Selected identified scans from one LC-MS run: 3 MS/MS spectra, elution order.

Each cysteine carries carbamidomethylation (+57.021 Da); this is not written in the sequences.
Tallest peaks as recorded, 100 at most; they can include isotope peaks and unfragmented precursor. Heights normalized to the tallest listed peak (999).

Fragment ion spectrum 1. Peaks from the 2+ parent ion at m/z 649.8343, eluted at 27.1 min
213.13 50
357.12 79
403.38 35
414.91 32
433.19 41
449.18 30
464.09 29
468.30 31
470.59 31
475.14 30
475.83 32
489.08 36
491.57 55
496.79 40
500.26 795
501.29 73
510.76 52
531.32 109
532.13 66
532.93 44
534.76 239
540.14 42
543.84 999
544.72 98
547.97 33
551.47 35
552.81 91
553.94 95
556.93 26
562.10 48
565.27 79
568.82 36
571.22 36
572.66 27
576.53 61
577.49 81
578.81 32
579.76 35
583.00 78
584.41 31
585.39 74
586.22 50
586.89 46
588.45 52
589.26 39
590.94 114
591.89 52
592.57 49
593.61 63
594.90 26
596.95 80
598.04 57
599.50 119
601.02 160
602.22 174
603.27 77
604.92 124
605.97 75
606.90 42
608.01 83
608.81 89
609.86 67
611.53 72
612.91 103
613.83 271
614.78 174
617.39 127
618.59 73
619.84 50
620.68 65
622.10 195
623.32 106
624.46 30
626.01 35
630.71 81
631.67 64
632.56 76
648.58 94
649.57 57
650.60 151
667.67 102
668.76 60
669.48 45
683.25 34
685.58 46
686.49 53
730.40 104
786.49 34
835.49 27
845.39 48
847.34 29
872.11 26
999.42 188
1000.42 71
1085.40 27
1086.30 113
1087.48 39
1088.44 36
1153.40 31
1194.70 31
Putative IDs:
1. LVSPGN(+0.98)QAGAGQAK | fairly high, 85%
2. LVSPGNQ(+0.98)AGAGQAK | very low, 10%
These differ only in where the modification sits.
Annotation (top candidate): 543.84 = y12++; 500.26 = y11++; 534.76 = y12-H2O++; 999.42 = y11; 602.22 = y7; 1086.30 = y12; 531.32 = y6; 730.40 = y8; 603.27 = y7 iso1; 1000.42 = y11 iso1; 213.13 = b2; 845.39 = y9; 1087.48 = y12 iso1

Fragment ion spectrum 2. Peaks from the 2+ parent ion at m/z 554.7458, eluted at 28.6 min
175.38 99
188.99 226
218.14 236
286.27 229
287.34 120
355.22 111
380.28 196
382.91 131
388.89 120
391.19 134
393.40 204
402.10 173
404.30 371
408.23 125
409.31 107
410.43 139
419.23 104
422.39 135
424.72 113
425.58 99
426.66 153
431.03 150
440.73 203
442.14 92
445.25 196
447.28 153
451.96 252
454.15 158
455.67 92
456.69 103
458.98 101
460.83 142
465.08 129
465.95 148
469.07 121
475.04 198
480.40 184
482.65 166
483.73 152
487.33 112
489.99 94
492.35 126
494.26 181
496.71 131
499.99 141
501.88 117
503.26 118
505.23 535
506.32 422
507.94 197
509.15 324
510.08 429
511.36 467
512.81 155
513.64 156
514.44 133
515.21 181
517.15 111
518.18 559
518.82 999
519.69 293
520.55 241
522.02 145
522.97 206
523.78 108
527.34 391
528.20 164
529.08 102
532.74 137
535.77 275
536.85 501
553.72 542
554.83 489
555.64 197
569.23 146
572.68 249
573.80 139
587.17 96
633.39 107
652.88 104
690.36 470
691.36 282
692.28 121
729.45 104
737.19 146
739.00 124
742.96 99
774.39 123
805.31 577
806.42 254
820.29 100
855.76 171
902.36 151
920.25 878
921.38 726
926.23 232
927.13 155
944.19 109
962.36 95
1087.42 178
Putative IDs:
1. STDN(+0.98)GQTWAK | high, 99%
Annotation: 920.25 = y8; 805.31 = y7; 505.23 = y4; 690.36 = y6; 511.36 = y9++; 404.30 = y3; 806.42 = y7 iso1; 218.14 = y2; 188.99 = b2; 402.10 = b4-NH3; 902.36 = y8-H2O; 460.83 = y8++; 633.39 = y5; 419.23 = b4; 587.17 = b6-NH3; 962.36 = b9

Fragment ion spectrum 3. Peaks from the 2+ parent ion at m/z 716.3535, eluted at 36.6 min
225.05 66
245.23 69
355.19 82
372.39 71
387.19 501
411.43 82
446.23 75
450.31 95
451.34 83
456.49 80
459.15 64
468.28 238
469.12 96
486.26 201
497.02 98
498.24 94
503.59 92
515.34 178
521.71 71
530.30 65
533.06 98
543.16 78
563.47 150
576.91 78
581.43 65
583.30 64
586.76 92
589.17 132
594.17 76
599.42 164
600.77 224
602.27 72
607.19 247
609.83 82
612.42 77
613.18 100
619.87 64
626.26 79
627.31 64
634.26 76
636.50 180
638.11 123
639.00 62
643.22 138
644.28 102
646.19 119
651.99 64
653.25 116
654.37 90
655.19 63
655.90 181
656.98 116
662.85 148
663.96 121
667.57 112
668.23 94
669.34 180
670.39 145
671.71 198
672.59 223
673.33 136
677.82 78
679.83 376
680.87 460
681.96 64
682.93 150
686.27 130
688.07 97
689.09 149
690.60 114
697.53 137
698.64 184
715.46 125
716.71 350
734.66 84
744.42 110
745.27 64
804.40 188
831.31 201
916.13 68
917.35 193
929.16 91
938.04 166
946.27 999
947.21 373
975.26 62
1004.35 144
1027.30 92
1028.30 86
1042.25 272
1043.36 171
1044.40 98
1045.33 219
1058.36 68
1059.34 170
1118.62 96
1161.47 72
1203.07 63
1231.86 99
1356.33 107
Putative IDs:
1. SLATLN(+0.98)STQQPDR | fairly high, 95%
Annotation: 946.27 = y8; 387.19 = y3; 947.21 = y8 iso1; 468.28 = b5-H2O; 1045.33 = b10; 831.31 = y7; 486.26 = b5; 917.35 = b9; 515.34 = y4; 1059.34 = y9; 643.22 = y5; 744.42 = y6; 469.12 = b5-H2O iso1; 355.19 = b4-H2O; 626.26 = y5-NH3; 530.30 = y9++; 745.27 = y6 iso1; 583.30 = b6-H2O

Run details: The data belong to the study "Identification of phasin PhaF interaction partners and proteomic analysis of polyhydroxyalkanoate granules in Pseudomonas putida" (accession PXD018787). The sample was taken from Pseudomonas putida KT2440. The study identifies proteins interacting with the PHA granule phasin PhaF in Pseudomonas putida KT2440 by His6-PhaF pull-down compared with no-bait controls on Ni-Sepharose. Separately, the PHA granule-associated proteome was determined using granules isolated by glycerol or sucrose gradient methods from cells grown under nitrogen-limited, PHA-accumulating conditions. Experimental condition: strain: KT2440; material: PHA granules; medium: M63 nitrogen-limited minimal medium with 15 mM sodium octanoate; time: 24 hours; extract: glycerol gradient granule isolation. enzyme=trypsin. Peptides were fragmented with CID and the spectra were recorded on LTQ Orbitrap Velos. Fragment tolerance: 0.5 m/z.